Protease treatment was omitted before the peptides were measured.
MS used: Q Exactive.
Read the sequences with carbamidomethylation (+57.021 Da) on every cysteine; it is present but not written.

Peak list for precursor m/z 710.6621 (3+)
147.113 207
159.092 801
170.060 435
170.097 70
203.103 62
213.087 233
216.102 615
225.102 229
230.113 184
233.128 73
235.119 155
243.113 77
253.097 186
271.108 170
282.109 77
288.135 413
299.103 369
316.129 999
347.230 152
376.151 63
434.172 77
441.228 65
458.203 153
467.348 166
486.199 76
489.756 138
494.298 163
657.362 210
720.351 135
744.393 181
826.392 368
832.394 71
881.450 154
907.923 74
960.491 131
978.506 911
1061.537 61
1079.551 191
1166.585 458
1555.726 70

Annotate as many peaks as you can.
y_1 +K = 147.113; y_3 +SL = 347.230; y_4 +F = 494.298; y_5 +Y = 657.362; y_6 +S = 744.393; y_7 +H = 881.450; y_7++ = 441.228; y_8 +P = 978.506; y_8++ = 489.756; y_9 +T = 1079.551; y_10 +S = 1166.585; y_12++ +SW = 720.351; y_14++ +PD = 826.392; y_15++ +Y = 907.923; b_2 +WE = 316.129; y_8-H2O = 960.491; y_9-H2O = 1061.537; a_2 = 288.135; int PD = 213.087; int PH = 235.119; int YPD = 376.151; int PDSW = 486.199; imm. W = 159.092

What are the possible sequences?
#1 WEYPDSWSTPHSYFSLK (99%)